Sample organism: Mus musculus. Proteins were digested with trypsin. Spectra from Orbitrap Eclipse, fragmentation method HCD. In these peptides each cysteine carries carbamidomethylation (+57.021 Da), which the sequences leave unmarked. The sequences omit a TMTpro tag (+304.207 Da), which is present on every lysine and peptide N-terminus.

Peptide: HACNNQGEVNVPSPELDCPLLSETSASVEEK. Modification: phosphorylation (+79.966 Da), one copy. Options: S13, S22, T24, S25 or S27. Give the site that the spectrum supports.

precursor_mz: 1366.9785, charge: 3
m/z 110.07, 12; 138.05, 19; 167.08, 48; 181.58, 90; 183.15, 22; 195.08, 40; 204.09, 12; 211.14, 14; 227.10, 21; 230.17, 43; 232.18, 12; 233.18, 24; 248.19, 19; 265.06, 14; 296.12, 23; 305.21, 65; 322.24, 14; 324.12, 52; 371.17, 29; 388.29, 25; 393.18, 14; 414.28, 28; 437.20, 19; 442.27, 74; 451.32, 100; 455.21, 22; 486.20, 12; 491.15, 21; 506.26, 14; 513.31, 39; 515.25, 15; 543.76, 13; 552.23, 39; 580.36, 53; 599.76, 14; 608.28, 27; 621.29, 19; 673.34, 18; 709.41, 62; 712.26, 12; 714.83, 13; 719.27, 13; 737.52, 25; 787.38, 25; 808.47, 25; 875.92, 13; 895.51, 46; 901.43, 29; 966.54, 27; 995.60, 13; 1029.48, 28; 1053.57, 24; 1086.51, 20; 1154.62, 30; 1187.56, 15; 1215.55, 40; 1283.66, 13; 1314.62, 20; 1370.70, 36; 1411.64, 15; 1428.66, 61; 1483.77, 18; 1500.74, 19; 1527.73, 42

y(10) at 1370.70 and y(11) at 1483.77: consistent with S13, not with S22. When tested against y(8) at 1154.62, y(10) at 1370.70 and y(11) at 1483.77, the placement at S13 holds and the placement at T24 does not. The ion evidence from y(7) at 1053.57, y(8) at 1154.62 and y(10) at 1370.70 matches a modified S13 and not a modification on S25. S13 is the site: HACNNQGEVNVPS[Phospho]PELDCPLLSETSASVEEK.

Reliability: 99%
Marked peaks: 110.07 = immonium H, 183.15 = internal PL-CO, 211.14 = internal PL, 227.10 = internal PE, 265.06 = internal PS[Phospho], 305.21 = whole tag, 371.17 = internal CPL, 414.28 = a(1), 442.27 = b(1), 451.32 = y(1), 455.21 = internal PELD, 486.20 = internal LDCP, 491.15 = internal PS[Phospho]PE, 513.31 = b(2), 515.25 = b(6)++, 543.76 = b(7)++, 580.36 = y(2), 599.76 = b(8)-NH3++, 608.28 = b(8)++, 673.34 = b(3), 709.41 = y(3), 714.83 = b(10)++, 719.27 = internal PS[Phospho]PELD, 787.38 = b(4), 808.47 = y(4), 895.51 = y(5), 901.43 = b(5), 966.54 = y(6), 1029.48 = b(6), 1053.57 = y(7), 1086.51 = b(7), 1154.62 = y(8), 1187.56 = a(8), 1215.55 = b(8), 1283.66 = y(9), 1314.62 = b(9), 1370.70 = y(10), 1411.64 = b(10)-NH3, 1428.66 = b(10), 1483.77 = y(11), 1527.73 = b(11)